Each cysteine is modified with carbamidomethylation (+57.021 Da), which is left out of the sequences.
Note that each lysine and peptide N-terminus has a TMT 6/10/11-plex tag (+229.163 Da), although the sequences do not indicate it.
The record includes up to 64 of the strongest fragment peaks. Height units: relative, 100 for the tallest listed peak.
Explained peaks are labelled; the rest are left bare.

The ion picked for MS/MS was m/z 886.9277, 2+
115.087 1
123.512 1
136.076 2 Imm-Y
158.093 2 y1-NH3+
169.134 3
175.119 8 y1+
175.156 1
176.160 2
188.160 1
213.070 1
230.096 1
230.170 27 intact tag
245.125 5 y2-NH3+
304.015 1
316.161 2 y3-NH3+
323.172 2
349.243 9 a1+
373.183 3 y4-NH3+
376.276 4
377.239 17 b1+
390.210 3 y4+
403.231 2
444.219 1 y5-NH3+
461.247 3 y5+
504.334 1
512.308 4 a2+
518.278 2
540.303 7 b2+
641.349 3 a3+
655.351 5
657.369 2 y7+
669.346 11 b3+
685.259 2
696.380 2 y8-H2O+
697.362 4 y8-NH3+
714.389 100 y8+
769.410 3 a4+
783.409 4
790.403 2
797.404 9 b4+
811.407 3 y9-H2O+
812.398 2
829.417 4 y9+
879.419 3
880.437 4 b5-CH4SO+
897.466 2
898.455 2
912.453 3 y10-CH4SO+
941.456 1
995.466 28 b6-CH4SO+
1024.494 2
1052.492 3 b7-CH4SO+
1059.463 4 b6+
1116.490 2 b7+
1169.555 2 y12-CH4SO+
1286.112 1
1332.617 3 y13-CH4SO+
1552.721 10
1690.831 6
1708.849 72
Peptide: FYEQM[Oxidation]N[Deamidated]GPVAGASR
Estimated probability: 0.99
Close rivals: nothing close
PTMs: oxidation on M5 and deamidation on N6 | Theoretical neutral mass: 1771.8402 Da | Intensity explained: 68% | Cleavages seen: 10 of 13 | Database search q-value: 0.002 | Source protein: Elongation factor 1-delta (EEF1D, P29692) | Position in protein: 25-38 | Organism: Homo sapiens | Measured neutral mass: 1771.841 Da | Stretches of unproven order: P8-V9, G11-S13

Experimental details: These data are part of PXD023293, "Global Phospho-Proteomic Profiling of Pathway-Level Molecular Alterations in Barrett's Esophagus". Sample: Homo sapiens. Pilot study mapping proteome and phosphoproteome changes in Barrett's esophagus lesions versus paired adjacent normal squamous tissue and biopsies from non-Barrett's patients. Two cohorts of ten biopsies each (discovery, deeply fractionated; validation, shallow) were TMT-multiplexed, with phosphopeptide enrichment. Experimental condition: material: esophageal biopsy; multiplexed: Barrett's esophagus, paired adjacent normal and non-Barrett's control biopsies. Proteolysis was carried out with trypsin. Spectra from Q Exactive HF-X. These are deconvoluted peaks, so an ion of higher charge, the precursor included, can appear at its 1+ m/z.